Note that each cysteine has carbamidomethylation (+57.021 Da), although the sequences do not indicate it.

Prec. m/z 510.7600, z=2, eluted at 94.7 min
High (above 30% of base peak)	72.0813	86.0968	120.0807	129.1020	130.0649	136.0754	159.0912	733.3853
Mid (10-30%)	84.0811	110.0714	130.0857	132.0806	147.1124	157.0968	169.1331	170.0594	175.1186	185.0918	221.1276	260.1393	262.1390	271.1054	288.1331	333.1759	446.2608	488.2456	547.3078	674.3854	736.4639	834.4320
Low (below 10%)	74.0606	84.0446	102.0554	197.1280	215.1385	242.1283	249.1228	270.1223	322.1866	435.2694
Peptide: WTWTIADK - 99%
Mods: none; Molecular formula: C49H69N11O13; Monoisotopic mass: 1019.5076 Da; Share of listed intensity explained: 58%; Bonds covered: 7 of 7; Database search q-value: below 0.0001; Protein: Very long chain fatty acid elongase 4 (Elovl4, Q9EQC4); Protein positions: 28-35; Taxon: Mus musculus; Neutral mass: 1019.505 Da; Order taken from the database: none
Assigned peaks: [(147.1124, "y1"), (262.1390, "y2"), (333.1759, "y3"), (446.2608, "y4"), (547.3078, "y5"), (733.3853, "y6"), (834.4320, "y7"), (288.1331, "b2"), (129.1020, "y1-H2O"), (130.0857, "y1-NH3"), (270.1223, "b2-H2O"), (260.1393, "a2"), (197.1280, "TI-H2O internal"), (215.1385, "TI internal"), (74.0606, "T immonium"), (84.0811, "K-NH3 immonium"), (86.0968, "L/I immonium"), (159.0912, "W immonium")]

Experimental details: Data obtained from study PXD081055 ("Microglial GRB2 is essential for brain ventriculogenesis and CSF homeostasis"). The sample originates from Mus musculus. Recorded for this sample: material: whole brain; genotype: microglia-specific Grb2 knockout (Cx3cr1-Cre Grb2 fl/fl); health: hydrocephalus. The digesting enzyme was trypsin. Tandem mass spectra were obtained on Q Exactive Plus by means of HCD fragmentation.